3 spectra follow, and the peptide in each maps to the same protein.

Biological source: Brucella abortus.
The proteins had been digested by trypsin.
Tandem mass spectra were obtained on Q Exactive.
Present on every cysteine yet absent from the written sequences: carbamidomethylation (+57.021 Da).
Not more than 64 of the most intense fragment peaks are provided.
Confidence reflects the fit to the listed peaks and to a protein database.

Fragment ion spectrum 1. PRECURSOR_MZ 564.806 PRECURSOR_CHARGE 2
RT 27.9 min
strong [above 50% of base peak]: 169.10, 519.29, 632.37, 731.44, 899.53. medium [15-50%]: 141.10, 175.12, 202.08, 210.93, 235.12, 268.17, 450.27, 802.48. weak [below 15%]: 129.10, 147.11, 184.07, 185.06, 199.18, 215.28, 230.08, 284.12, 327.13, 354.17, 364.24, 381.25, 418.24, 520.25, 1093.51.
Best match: NDPAVITTAAR
Est. probability: 99%
Fragment annotation:
175.12  y1
418.24  y4
519.29  y5
632.37  y6
731.44  y7
802.48  y8
899.53  y9
450.27  y9++
230.08  b2
327.13  b3
202.08  a2
141.10  internal PA-CO
169.10  internal PA
268.17  internal PAV
284.12  internal DPA
381.25  internal PAVI

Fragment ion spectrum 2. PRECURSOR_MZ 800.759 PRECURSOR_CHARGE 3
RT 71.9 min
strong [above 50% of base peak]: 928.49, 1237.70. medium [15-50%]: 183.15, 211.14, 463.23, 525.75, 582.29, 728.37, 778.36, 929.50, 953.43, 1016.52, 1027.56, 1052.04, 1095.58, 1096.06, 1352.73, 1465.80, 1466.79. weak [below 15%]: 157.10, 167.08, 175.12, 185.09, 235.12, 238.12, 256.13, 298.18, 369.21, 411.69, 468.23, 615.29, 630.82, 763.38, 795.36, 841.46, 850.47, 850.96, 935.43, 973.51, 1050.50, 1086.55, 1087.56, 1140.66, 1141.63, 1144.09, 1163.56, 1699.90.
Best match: LPSASTGSPHLDPLVSLINYYR
Est. probability: 99%
Fragment annotation:
175.12  y1
615.29  y4
728.37  y5
841.46  y6
928.49  y7
1027.56  y8
1140.66  y9
1237.70  y10
1352.73  y11
1465.80  y12
1699.90  y14
850.47  y14++
1016.52  y18++
1052.04  y19++
1095.58  y20++
1144.09  y21++
211.14  b2
298.18  b3
369.21  b4
468.23  b10++
1163.56  b12
582.29  b12++
630.82  b13++
1086.55  y20-H2O++
183.15  a2
157.10  internal PS-CO
167.08  internal PS-H2O
185.09  internal PS
235.12  internal PH
238.12  internal PSA-H2O
256.13  internal PSA
463.23  internal PHLD
1466.79  y12 isotope

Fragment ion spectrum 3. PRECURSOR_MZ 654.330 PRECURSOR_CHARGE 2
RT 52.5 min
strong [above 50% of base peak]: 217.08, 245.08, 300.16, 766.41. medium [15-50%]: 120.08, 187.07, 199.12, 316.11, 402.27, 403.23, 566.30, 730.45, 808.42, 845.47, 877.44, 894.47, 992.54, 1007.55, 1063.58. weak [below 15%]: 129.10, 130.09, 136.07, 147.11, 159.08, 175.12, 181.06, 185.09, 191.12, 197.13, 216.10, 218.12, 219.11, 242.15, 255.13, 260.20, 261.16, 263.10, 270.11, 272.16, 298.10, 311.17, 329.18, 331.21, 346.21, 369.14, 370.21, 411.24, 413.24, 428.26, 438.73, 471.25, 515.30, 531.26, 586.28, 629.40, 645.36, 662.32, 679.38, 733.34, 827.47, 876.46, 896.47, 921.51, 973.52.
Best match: DEAFDTNIAALK
Est. probability: 99%
Fragment annotation:
147.11  y1
260.20  y2
402.27  y4
629.40  y6
730.45  y7
845.47  y8
992.54  y9
1063.58  y10
245.08  b2
316.11  b3
129.10  y1-H2O
130.09  y1-NH3
827.47  y8-H2O
298.10  b3-H2O
217.08  a2
191.12  internal AF-CO
216.10  internal TN
219.11  internal AF
263.10  internal FD
311.17  internal TNI-H2O
329.18  internal TNI
370.21  internal NIAA
120.08  F immonium

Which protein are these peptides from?
NagB, glucosamine-fructose-6-phosphate aminotransferase (nagB, Q579D1).

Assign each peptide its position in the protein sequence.
NDPAVITTAAR (40-50), DEAFDTNIAALK (263-274), LPSASTGSPHLDPLVSLINYYR (296-317).

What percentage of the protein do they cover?
45 of the 343 residues, or 13%.